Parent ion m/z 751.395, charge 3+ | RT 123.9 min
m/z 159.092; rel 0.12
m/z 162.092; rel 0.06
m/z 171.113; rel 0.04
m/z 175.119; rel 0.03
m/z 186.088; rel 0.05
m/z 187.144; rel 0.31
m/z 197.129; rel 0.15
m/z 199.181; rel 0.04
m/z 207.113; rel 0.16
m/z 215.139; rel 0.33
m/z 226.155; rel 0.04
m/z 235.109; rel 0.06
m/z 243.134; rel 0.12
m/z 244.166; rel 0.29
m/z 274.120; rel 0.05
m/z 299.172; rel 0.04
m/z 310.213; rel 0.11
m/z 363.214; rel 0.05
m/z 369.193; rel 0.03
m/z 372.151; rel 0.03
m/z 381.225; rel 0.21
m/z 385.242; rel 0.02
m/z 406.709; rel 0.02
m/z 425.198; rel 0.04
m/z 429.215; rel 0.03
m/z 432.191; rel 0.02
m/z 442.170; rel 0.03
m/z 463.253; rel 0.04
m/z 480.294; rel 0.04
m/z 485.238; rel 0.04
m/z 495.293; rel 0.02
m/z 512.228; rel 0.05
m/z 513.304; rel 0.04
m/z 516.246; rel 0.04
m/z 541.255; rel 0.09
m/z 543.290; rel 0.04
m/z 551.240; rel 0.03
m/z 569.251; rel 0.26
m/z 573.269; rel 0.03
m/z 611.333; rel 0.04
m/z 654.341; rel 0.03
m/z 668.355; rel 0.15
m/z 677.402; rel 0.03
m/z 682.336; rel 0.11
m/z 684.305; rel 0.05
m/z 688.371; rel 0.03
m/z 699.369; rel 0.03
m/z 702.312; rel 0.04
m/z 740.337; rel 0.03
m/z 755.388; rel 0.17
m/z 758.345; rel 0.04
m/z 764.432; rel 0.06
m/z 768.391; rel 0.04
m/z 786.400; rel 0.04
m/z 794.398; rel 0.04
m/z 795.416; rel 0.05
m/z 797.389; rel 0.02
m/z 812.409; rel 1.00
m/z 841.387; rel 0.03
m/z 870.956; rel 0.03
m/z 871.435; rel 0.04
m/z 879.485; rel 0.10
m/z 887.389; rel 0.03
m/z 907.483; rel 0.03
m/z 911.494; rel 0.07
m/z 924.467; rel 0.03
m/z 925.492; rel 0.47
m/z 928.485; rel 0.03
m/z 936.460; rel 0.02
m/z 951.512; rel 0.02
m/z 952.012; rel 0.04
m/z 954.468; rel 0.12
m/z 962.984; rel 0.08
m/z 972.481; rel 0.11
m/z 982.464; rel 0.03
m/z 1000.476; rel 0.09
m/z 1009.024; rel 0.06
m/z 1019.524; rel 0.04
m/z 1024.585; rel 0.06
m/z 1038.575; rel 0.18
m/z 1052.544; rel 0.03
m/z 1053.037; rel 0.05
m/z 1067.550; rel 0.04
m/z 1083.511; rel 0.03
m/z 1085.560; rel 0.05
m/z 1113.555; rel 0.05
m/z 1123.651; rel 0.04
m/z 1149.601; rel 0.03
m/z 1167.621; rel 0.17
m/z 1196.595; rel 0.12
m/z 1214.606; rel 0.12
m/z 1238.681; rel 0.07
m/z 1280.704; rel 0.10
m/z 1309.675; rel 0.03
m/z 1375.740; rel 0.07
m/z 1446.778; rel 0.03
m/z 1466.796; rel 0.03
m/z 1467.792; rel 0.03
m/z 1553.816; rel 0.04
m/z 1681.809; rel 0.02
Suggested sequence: LTIGQGESWLEILGSGMVHPK (near certain)
Modifications: none; Chemical formula: C101H162N26O30S; Monoisotopic mass: 2251.1671 Da; Order not shown by the fragments: L1-T2, G6-E7, P20-K21
Peak annotations:
imm. W	159.092
int(IG)	171.113
int(GQ)	186.088
a2	187.144
b2-H2O	197.129
b2	215.139
y2-H2O	226.155
int(LE)	243.134
y2	244.166
int(SW)	274.120
int(IGQ)	299.172
b3-H2O	310.213
y3-H2O	363.214
y7-H2O^2	369.193
int(GQGE)	372.151
y3	381.225
b4	385.242
y8^2	406.709
int(GMVH)	425.198
int(WLE)	429.215
y9^2	463.253
y4	480.294
b5-H2O	495.293
b5	513.304
int(ESWL)	516.246
y5	611.333
y6	668.355
b7-NH3	682.336
b7	699.369
y7	755.388
b8-H2O	768.391
b8	786.400
y8-H2O	794.398
y8	812.409
y9-H2O	907.483
y9	925.492
b9-H2O	954.468
y18^2	962.984
b9	972.481
y19^2	1019.524
y10	1038.575
b10-H2O	1067.550
b10	1085.560
y11-H2O	1149.601
y11	1167.621
b11-H2O	1196.595
b11	1214.606
y12	1280.704
b12-H2O	1309.675
y13	1466.796
y13+i	1467.792
y14	1553.816

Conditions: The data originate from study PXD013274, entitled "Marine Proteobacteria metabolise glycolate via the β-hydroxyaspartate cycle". Sample source (organism): Paracoccus denitrificans PD1222. The sample: strain: PD1222; material: cells; time: mid-exponential phase; extract: SDS lysate, tryptic peptides (SP3). The digesting enzyme was trypsin. The peptides were measured on Q Exactive.